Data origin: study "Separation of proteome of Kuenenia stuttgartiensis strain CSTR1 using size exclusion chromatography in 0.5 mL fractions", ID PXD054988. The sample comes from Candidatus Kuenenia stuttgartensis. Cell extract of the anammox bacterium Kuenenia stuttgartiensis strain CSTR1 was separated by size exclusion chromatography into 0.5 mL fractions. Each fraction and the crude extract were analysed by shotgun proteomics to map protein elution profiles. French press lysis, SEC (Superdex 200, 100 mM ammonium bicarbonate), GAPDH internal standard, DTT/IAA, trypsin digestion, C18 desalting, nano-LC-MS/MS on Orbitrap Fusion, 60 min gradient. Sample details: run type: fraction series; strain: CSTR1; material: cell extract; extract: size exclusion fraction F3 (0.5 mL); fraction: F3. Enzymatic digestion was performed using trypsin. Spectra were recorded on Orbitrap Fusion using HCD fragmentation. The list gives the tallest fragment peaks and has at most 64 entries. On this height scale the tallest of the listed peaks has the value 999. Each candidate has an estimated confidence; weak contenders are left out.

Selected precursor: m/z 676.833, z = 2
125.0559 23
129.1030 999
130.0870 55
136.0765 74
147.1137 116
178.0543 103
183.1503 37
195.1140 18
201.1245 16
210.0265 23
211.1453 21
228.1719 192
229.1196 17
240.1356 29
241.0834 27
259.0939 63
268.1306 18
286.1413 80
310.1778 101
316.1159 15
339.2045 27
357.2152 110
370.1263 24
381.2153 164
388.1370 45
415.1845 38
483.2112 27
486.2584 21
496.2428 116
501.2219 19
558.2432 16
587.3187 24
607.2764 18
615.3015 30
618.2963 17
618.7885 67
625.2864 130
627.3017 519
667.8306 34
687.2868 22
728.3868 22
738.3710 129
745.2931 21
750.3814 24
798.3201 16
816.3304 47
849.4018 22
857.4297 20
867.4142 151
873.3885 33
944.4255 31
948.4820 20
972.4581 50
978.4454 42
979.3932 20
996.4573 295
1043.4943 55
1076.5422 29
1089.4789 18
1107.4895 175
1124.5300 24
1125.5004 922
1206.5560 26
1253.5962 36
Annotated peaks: 129.1030 = y1-H2O, 1125.5004 = y9, 627.3017 = y10(2+), 996.4573 = y8, 228.1719 = b2, 1107.4895 = y9-H2O, 381.2153 = y3, 867.4142 = y7, 625.2864 = y5, 738.3710 = y6, 147.1137 = y1, 496.2428 = y4, 357.2152 = b3, 310.1778 = y2, 136.0765 = immonium Y, 618.7885 = y10-NH3(2+), 259.0939 = int EE, 1043.4943 = b9, 130.0870 = y1-NH3, 972.4581 = b8, 388.1370 = int EEE, 978.4454 = y8-H2O, 1253.5962 = y10, 667.8306 = p-H2O(2+), 615.3015 = b5, 241.0834 = int EE-H2O, 339.2045 = b3-H2O, 1206.5560 = b10, 370.1263 = int EEE-H2O, 728.3868 = b6, 849.4018 = y7-H2O, 486.2584 = b4, 211.1453 = b2-NH3, 857.4297 = b7, 501.2219 = int EEEI, 607.2764 = y5-H2O, 618.2963 = y10-H2O(2+), 316.1159 = int EDA
Assignment: VKEEEIEDAYK (99%)
Formula: C59H93N13O23 | Calculated monoisotopic mass: 1351.6507 Da | Intensity explained: 87% | Protein's organism: Kuenenia stuttgartiensis | Neutral mass: 1351.651 Da | Order not shown by the fragments: none